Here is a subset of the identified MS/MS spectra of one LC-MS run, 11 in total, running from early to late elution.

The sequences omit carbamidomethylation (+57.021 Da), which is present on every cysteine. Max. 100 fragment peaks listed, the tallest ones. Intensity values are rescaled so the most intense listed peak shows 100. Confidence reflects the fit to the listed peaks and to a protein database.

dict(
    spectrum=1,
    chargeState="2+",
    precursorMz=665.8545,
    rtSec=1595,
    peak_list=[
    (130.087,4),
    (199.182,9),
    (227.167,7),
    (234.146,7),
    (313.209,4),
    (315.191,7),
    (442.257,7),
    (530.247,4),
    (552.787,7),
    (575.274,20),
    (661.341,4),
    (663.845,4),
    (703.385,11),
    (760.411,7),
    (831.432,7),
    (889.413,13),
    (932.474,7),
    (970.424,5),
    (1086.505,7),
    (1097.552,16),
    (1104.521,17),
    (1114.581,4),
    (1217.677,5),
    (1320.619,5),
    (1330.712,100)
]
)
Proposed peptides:
1) ILSQWKPEDSK - 0.90
Modifications: none
Theoretical neutral mass: 1329.6929 Da
Cleavages seen: 3 of 10
Source protein: Kynurenine/alpha-aminoadipate aminotransferase, mitochondrial (Aadat, Q9WVM8)
Explained peaks: 234.15 = y2 | 575.27 = y5 | 1104.52 = y9 | 1097.55 = b9 | 130.09 = y1-NH3 | 1086.51 = y9-H2O | 199.18 = a2

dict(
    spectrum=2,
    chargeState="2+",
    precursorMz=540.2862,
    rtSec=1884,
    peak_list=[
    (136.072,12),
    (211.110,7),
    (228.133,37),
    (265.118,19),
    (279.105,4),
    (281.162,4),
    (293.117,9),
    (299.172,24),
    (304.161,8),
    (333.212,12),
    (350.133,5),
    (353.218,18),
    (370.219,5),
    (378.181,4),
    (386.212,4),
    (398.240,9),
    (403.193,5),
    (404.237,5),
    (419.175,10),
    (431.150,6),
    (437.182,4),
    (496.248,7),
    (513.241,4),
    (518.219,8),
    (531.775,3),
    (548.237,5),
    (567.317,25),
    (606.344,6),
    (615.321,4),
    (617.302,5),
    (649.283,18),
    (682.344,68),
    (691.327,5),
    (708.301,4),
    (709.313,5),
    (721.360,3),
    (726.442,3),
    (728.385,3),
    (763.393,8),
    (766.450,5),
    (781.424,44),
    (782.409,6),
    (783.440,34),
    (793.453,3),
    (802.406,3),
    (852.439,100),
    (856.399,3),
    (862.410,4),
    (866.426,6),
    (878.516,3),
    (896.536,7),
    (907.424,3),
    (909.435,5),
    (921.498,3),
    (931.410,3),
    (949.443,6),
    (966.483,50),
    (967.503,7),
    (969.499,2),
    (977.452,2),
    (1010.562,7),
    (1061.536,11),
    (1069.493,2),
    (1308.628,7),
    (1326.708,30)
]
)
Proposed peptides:
1) INAVDYASVK - 0.99
Modifications: none
Theoretical neutral mass: 1078.5659 Da
Cleavages seen: 6 of 9
Source protein: Putative protein-lysine deacylase ABHD14B (Abhd14b, Q8VCR7)
Explained peaks: 333.21 = y3 | 567.32 = y5 | 682.34 = y6 | 781.42 = y7 | 852.44 = y8 | 966.48 = y9 | 228.13 = b2 | 299.17 = b3 | 398.24 = b4 | 763.39 = y7-H2O | 211.11 = b2-NH3 | 281.16 = b3-H2O | 496.25 = b5-NH3 | 531.78 = precursor-NH3++ | 350.13 = internal-DYA

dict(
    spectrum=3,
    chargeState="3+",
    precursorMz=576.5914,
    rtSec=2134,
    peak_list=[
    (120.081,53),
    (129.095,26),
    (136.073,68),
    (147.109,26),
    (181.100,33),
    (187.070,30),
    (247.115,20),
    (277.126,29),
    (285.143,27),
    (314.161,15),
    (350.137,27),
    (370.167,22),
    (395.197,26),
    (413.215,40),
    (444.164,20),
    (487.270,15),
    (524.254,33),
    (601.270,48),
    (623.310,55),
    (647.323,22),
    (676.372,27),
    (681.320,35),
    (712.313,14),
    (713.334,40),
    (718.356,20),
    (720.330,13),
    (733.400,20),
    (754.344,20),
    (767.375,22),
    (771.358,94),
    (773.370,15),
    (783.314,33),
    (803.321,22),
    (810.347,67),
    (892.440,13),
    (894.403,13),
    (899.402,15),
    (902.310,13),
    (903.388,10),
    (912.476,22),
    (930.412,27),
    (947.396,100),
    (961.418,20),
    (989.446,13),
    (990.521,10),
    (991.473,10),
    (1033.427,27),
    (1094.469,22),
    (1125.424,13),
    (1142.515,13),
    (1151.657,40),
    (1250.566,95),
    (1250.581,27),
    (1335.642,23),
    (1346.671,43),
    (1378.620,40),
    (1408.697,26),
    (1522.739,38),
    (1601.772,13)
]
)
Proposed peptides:
1) GEYQGVFHCAMETAK - 0.90
Modifications: only the fixed ones
Theoretical neutral mass: 1726.7443 Da
Cleavages seen: 6 of 14
Source protein: Mitochondrial dicarboxylate carrier (Slc25a10, Q9QZD8)
Explained peaks: 810.35 = y7 | 947.40 = y8 | 1094.47 = y9 | 1250.57 = y11 | 1378.62 = y12 | 771.36 = y13++ | 187.07 = b2 | 350.14 = b3 | 120.08 = Imm-F | 136.07 = Imm-Y

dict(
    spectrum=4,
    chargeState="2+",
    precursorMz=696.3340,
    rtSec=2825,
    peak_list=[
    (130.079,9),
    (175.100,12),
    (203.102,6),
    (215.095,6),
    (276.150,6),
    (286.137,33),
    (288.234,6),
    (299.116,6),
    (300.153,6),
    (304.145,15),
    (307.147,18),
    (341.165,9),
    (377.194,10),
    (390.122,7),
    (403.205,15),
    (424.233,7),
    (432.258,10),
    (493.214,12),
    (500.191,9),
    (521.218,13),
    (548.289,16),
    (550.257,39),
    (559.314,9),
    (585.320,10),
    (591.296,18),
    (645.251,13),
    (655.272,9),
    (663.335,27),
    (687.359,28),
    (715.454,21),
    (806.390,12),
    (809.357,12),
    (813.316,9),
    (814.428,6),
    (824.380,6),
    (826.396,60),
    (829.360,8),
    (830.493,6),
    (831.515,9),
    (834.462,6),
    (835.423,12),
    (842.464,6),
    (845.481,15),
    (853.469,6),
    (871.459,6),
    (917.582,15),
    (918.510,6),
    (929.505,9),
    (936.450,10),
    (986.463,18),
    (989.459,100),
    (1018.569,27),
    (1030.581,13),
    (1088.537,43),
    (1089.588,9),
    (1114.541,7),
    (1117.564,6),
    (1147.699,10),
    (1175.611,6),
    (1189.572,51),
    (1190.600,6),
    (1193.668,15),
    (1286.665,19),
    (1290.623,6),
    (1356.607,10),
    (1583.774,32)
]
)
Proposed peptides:
1) TTTVYYIGWCK - 0.99
Modifications: only the fixed ones
Theoretical neutral mass: 1390.6591 Da
Cleavages seen: 8 of 10
Source protein: MICOS complex subunit Mic27 (Apool, Q78IK4)
Explained peaks: 307.15 = y2 | 493.21 = y3 | 663.34 = y5 | 826.40 = y6 | 989.46 = y7 | 1088.54 = y8 | 1189.57 = y9 | 1290.62 = y10 | 203.10 = b2 | 304.15 = b3 | 809.36 = y6-NH3 | 286.14 = b3-H2O | 276.15 = a3

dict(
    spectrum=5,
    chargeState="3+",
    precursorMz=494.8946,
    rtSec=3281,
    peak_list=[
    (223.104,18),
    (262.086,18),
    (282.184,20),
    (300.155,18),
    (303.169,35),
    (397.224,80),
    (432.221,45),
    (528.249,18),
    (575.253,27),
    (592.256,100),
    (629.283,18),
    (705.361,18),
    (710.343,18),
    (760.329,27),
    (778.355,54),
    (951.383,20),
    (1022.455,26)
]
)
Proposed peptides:
1) YSPIADMLCEAGR - 0.90
Modifications: only the fixed ones
Theoretical neutral mass: 1481.6643 Da
Cleavages seen: 5 of 12
Source protein: Peroxisomal bifunctional enzyme (Ehhadh, Q9DBM2)
Explained peaks: 432.22 = y4 | 592.26 = y5 | 951.38 = y8 | 1022.46 = y9 | 778.36 = b7 | 629.28 = b6-H2O | 760.33 = b7-H2O | 223.10 = a2 | 282.18 = internal-PIA

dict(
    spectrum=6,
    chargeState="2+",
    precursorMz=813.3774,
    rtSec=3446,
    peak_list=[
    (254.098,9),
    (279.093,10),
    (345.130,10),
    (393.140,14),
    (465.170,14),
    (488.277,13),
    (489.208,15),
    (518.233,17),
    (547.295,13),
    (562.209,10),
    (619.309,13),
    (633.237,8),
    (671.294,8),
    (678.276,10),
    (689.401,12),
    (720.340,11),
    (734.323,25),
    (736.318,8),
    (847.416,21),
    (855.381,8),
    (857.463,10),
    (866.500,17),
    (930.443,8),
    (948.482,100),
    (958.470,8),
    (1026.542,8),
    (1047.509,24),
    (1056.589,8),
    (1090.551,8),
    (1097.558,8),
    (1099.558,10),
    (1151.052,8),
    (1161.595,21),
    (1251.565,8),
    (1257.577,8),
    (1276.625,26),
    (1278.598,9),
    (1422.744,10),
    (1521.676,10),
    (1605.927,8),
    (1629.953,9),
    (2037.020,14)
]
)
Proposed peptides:
1) DAYDNVTLDMELAR - 0.90
Modifications: none
Theoretical neutral mass: 1624.7403 Da
Cleavages seen: 5 of 13
Source protein: Proline dehydrogenase 1, mitochondrial (Prodh, Q9WU79)
Explained peaks: 488.28 = y4 | 948.48 = y8 | 1161.60 = y10 | 1276.63 = y11 | 720.34 = y12++ | 465.17 = b4 | 678.28 = b6 | 393.14 = internal-YDN

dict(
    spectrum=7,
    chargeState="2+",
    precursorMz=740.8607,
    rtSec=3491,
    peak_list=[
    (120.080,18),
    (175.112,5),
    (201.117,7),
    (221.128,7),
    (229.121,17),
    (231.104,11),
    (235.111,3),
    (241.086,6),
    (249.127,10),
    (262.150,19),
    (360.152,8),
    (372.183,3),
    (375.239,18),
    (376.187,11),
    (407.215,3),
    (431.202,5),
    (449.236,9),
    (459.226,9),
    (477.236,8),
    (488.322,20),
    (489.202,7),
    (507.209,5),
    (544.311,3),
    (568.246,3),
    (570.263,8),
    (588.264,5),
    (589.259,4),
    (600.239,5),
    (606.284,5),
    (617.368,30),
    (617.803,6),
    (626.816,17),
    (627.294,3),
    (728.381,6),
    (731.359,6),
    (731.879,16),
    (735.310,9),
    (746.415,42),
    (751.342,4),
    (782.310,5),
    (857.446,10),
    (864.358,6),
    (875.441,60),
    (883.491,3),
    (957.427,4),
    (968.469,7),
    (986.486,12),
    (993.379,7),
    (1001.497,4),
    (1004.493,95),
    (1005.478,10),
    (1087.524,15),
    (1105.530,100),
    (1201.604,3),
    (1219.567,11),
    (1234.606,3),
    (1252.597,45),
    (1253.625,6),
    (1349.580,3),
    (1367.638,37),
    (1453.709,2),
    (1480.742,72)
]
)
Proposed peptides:
1) LDFTEEEELLSR - 0.99
Modifications: none
Theoretical neutral mass: 1479.7093 Da
Cleavages seen: 10 of 11
Source protein: Acylcarnitine hydrolase (Ces2c, Q91WG0)
Explained peaks: 262.15 = y2 | 375.24 = y3 | 488.32 = y4 | 617.37 = y5 | 746.42 = y6 | 875.44 = y7 | 1004.49 = y8 | 1105.53 = y9 | 1252.60 = y10 | 626.82 = y10++ | 1367.64 = y11 | 229.12 = b2 | 376.19 = b3 | 477.24 = b4 | 606.28 = b5 | 735.31 = b6 | 864.36 = b7 | 1219.57 = b10 | 728.38 = y6-H2O | 857.45 = y7-H2O | 986.49 = y8-H2O | 1087.52 = y9-H2O | 1234.61 = y10-H2O | 617.80 = y10-H2O++ | 459.23 = b4-H2O | 588.26 = b5-H2O | 507.21 = internal-FTEE | 120.08 = Imm-F

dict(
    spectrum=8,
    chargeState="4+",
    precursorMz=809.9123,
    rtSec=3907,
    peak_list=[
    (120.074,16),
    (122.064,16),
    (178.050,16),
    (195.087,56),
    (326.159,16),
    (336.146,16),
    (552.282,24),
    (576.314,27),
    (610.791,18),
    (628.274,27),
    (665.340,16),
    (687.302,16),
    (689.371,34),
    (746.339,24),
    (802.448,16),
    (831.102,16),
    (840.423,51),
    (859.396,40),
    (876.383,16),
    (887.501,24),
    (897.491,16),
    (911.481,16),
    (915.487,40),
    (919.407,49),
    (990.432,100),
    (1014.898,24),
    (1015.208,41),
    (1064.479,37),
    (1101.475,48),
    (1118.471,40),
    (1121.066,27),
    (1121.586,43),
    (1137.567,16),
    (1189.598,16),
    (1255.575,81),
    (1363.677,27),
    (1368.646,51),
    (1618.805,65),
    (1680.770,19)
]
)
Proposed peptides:
1) GHPEPLDLHLGMFLPTLLHQATEEQQER - 0.90
Modifications: none
Theoretical neutral mass: 3235.6084 Da
Cleavages seen: 10 of 27
Explained peaks: 919.41 = y7 | 990.43 = y8 | 1255.58 = y10 | 1368.65 = y11 | 840.42 = y14++ | 1121.07 = y19++ | 1189.60 = y20++ | 831.10 = y21+++ | 195.09 = b2 | 746.34 = b7 | 552.28 = b15+++ | 1101.48 = y9-NH3 | 1618.81 = precursor++ | 576.31 = internal-PLDLH

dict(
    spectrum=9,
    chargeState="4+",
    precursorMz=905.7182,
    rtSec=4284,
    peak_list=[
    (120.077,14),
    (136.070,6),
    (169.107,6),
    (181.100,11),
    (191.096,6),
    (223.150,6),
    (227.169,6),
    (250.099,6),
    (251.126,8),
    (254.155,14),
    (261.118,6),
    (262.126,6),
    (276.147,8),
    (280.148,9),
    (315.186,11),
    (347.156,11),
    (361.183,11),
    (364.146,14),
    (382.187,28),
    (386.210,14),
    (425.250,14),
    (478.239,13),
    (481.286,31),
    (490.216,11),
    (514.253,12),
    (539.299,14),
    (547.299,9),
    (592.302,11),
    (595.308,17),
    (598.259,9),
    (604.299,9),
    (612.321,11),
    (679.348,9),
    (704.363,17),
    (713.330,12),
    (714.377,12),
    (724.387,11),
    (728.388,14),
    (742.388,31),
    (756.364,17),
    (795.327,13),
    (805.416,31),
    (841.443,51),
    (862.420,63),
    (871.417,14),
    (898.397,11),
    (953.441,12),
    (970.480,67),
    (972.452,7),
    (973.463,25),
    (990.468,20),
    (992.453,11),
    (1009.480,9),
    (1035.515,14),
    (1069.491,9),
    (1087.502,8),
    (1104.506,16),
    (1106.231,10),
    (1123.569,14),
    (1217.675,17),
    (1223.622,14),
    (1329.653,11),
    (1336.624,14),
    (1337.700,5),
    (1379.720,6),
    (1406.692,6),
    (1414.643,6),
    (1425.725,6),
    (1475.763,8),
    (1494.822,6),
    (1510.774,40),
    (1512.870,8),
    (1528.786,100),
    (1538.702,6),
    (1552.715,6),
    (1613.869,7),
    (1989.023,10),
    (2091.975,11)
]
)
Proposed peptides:
1) LHMVNFVEPVGLNYSMFIPTLLNQGTTAQQEK - 0.90
Modifications: none
Theoretical neutral mass: 3618.8215 Da
Cleavages seen: 11 of 31
Source protein: Peroxisomal acyl-coenzyme A oxidase 1 (Acox1, Q9R0H0)
Explained peaks: 704.36 = y6 | 805.42 = y7 | 862.42 = y8 | 990.47 = y9 | 1104.51 = y10 | 1528.79 = y14 | 382.19 = b3 | 595.31 = b5 | 841.44 = b7 | 970.48 = b8 | 1223.62 = b11 | 612.32 = b11++ | 1379.72 = b24++ | 386.21 = y3-H2O | 514.25 = y4-H2O | 973.46 = y9-NH3 | 1087.50 = y10-NH3 | 1510.77 = y14-H2O | 1989.02 = y18-H2O | 953.44 = b8-NH3

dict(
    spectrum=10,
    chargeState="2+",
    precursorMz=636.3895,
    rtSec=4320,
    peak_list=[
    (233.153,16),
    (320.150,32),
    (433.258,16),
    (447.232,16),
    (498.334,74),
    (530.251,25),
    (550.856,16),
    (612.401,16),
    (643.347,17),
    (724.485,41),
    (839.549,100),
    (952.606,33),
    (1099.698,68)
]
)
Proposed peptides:
1) TAFLDLLPLIR - 0.90
Modifications: none
Theoretical neutral mass: 1270.7649 Da
Cleavages seen: 4 of 10
Source protein: Peroxisomal acyl-coenzyme A oxidase 2 (Acox2, Q9QXD1)
Explained peaks: 498.33 = y4 | 839.55 = y7 | 952.61 = y8 | 1099.70 = y9 | 530.25 = b5-H2O | 643.35 = b6-H2O

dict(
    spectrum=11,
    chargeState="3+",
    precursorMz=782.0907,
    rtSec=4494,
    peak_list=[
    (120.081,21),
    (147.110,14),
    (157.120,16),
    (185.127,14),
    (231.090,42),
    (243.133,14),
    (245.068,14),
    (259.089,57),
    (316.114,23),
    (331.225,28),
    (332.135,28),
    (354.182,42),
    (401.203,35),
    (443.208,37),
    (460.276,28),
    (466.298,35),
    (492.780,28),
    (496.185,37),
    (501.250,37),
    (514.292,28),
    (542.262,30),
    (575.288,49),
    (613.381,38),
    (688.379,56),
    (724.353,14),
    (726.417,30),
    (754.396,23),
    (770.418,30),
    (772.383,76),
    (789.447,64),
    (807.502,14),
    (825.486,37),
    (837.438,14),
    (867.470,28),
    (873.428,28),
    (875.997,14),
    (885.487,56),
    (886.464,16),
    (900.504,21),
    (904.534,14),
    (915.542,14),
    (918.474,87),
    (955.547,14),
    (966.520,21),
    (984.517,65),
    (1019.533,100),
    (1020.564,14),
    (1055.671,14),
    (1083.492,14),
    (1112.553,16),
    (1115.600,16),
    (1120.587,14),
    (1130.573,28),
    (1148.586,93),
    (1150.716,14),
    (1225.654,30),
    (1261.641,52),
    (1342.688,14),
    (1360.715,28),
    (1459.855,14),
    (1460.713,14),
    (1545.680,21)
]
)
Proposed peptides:
1) EEIFGPVLVVLETETLDEAIK - 0.99
Modifications: none
Theoretical neutral mass: 2343.2461 Da
Cleavages seen: 12 of 20
Source protein: Methylmalonate-semialdehyde/malonate-semialdehyde dehydrogenase [acylating], mitochondrial (Aldh6a1, Q9EQ20)
Explained peaks: 147.11 = y1 | 460.28 = y4 | 688.38 = y6 | 789.45 = y7 | 918.47 = y8 | 1019.53 = y9 | 1148.59 = y10 | 1261.64 = y11 | 1360.72 = y12 | 259.09 = b2 | 772.38 = b7 | 885.49 = b8 | 1130.57 = y10-H2O | 1342.69 = y12-H2O | 876.00 = y16-H2O++ | 867.47 = b8-H2O | 966.52 = b9-H2O | 185.13 = internal-AI | 243.13 = internal-EI | 316.11 = internal-DEA | 120.08 = Imm-F

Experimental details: The biological material was derived from Mus musculus. Digested with trypsin. Acquisition was done on TripleTOF 5600.